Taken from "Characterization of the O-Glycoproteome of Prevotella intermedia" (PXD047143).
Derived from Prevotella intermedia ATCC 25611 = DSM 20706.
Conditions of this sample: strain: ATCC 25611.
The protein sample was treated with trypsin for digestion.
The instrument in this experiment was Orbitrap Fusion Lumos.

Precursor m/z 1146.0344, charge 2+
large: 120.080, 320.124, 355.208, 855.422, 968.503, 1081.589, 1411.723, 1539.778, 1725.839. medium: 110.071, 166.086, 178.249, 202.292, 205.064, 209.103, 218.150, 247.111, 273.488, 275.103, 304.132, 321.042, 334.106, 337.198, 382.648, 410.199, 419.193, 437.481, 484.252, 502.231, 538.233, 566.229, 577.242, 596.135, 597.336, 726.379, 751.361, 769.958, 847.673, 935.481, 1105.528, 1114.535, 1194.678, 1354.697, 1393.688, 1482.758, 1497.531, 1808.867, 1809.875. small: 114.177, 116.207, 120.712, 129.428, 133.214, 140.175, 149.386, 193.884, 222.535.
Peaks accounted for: y2 +AK 218.150 | y3 +H 355.208 | y4 +E 484.252 | y5 +L 597.336 | y6 +E 726.379 | y7 +E 855.422 | y8 +L 968.503 | y9 +I 1081.589 | y10 +L 1194.678 | y11 +C[+57.0215] 1354.697 | y12 +G 1411.723 | y13 +A 1482.758 | y14 +G 1539.778 | y16 +GE 1725.839 | b3 +DGF 320.124 | b4 +V 419.193 | b5 +M[+15.9949] 566.229 | y3-H2O 337.198 | b5-CH4SO 502.231 | a5 538.233 | int(M[+15.9949]G) 205.064 | int(HA) 209.103 | int(VM[+15.9949]) 247.111 | int(VM[+15.9949]G) 304.132 | int(M[+15.9949]GE) 334.106 | H immonium 110.071 | F immonium 120.080
Interpretation: DGFVM[+15.9949]GEGAGC[+57.0215]LILEELEHAK
Match confidence: almost certain, 99%
Elemental formula: C98H155N25O34S2; Precursor mass error: -2.9 ppm; Backbone bonds with an ion: 16 of 20; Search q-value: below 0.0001; Source protein: 3-oxoacyl-[acyl-carrier-protein] synthase 2 (fabF, A0A2D3LI89); Protein's organism: Prevotella intermedia; Observed mass: 2290.054 Da; Order not shown by the fragments: D1-F3, G6-E7, A20-K21